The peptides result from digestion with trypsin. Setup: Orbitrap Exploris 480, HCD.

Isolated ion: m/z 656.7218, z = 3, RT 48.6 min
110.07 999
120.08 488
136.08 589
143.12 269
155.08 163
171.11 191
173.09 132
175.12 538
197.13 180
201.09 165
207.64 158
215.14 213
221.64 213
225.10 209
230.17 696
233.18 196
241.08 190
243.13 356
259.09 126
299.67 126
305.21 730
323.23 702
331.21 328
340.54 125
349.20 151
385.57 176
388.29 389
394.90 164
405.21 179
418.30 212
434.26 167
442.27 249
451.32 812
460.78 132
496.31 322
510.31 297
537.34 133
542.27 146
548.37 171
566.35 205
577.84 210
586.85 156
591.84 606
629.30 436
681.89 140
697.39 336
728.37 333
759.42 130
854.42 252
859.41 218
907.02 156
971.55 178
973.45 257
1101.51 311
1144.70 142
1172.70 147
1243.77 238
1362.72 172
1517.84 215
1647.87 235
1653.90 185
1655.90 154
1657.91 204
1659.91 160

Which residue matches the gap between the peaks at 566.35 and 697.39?
Gap: 131.04 | Match: methionine (M) | Residue mass: 131.04

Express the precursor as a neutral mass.
Neutral mass = 3 × (m/z − 1.00728) = 1967.144 Da.

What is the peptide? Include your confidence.
(tmtpro)-LIRDEGLAVMDK(tmtpro) [firm, 99%]

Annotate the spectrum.
305.21 (cleaved tag), 418.30 (b1), 451.32 (y1), 566.35 (y2), 577.84 (b8-H2O^2+), 586.85 (b8^2+), 697.39 (y3), 759.42 (b11^2+), 971.55 (b6-NH3), 1144.70 (a8), 1172.70 (b8), 1517.84 (b11)